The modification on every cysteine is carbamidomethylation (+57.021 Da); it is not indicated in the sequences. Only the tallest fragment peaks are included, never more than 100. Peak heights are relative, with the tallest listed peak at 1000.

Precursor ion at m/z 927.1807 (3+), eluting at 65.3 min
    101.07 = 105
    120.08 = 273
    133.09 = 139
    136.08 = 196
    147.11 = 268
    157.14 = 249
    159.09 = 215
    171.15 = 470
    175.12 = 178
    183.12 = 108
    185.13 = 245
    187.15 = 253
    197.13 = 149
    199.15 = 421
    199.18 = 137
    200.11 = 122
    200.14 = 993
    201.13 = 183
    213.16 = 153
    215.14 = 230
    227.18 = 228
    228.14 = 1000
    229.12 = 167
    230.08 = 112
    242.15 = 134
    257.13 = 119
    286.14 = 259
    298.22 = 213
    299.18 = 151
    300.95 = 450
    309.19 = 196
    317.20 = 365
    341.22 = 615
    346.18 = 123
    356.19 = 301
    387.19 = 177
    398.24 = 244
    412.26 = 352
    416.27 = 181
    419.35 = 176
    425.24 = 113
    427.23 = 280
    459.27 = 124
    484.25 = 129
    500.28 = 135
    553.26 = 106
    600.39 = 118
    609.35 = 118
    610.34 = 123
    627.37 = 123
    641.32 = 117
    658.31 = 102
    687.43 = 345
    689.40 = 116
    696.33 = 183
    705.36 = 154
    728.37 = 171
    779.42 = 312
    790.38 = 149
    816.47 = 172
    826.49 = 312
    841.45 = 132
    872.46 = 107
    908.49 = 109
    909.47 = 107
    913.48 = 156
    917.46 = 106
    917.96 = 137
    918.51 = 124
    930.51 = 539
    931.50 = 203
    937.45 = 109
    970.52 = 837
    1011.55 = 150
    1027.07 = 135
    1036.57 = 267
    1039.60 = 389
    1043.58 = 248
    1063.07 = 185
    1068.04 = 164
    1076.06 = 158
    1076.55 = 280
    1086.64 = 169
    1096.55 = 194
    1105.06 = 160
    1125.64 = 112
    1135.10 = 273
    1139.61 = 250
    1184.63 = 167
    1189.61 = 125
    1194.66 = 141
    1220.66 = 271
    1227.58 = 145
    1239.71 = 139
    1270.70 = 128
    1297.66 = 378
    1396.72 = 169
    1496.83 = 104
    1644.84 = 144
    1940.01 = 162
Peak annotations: 101.07 immonium Q | 120.08 immonium F | 147.11 y1 | 200.14 a2 | 228.14 b2 | 242.15 internal AGI | 298.22 internal IIA | 299.18 internal GAGI | 341.22 b3 | 387.19 internal AVSE | 412.26 b4 | 425.24 internal PVVE | 641.32 y5 | 728.37 y6 | 841.45 y7 | 872.46 y16²⁺ | 913.48 y17-NH3²⁺ | 970.52 y18²⁺ | 1011.55 y9 | 1027.07 y19²⁺ | 1135.10 y21²⁺ | 1139.61 y11 | 1184.63 y22²⁺ | 1396.72 y13-H2O | 1644.84 y15 | 1940.01 y18
Candidate: NIIAVSEIPVVETFQGAGIISHDLEK, probability 99%
Mods: none; Formula: C125H203N31O40; Monoisotopic mass: 2778.4804 Da; Precursor error: +14.3 ppm; Explained intensity: 33%; Backbone bonds with an ion: 14 of 25; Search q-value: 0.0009; Neutral mass: 2778.520 Da

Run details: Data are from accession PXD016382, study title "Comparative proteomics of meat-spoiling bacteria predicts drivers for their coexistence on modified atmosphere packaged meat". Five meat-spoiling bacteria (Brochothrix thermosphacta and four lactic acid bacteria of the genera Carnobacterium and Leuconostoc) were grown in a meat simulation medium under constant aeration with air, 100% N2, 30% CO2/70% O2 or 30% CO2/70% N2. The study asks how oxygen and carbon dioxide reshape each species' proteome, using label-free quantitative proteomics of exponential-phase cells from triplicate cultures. The enzyme used for digestion was trypsin. Note that the data were acquired on Q Exactive HF-X with HCD fragmentation.